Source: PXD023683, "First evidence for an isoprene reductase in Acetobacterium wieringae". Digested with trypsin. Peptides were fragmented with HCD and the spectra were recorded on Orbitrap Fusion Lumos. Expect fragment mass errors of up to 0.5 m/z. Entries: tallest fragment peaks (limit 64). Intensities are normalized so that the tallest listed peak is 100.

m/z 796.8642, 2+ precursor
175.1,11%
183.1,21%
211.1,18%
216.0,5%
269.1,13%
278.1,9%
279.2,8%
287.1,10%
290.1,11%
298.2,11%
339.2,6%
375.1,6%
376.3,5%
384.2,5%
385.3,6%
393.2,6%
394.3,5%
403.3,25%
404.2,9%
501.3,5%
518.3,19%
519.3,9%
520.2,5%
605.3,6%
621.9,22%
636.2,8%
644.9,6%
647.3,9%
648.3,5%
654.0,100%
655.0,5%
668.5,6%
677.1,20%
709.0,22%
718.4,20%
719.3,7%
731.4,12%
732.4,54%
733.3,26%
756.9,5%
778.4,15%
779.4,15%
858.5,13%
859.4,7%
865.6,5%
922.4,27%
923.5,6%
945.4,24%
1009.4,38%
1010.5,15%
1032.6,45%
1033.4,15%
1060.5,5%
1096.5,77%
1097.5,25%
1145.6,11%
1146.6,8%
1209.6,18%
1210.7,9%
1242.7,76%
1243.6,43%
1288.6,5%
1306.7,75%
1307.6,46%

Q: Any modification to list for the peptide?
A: Yes, this peptide carries oxidation on M9.

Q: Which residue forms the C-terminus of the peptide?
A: That is arginine (R).

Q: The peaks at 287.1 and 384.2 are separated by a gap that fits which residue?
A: Observed difference: 97.1. Matching residue: proline (P). Residue mass: 97.1.

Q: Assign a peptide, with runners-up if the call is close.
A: ASQPLSSGM(ox)AEDIDR, probability 99%

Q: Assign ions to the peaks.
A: y(1) (175.1), b(3)-H2O (269.1), b(3) (287.1), y(2) (290.1), b(4) (384.2), y(3)-H2O (385.3), y(3) (403.3), y(3) isotope (404.2), y(4)-NH3 (501.3), y(4) (518.3), y(11)++ (605.3), y(12)-H2O++ (644.9), y(5) (647.3), y(12)++ (654.0), y(13)-H2O++ (709.0), y(6) (718.4), y(6) isotope (719.3), b(9)-NH3 (858.5), b(9)-NH3 isotope (859.4), y(8) (922.4), y(8) isotope (923.5), y(9) (1009.4), y(9) isotope (1010.5), y(10) (1096.5), y(10) isotope (1097.5), y(11) (1209.6), y(11) isotope (1210.7), y(12)-H2O (1288.6), y(12) (1306.7), y(12) isotope (1307.6)

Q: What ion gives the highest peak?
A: m/z 654.0 is due to y(12)++, that is, the last 12 residues (PLSSGMAEDIDR), charge 2+.

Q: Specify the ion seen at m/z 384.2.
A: The peak at m/z 384.2 belongs to b(4), i.e. the first 4 residues (ASQP), charge 1+.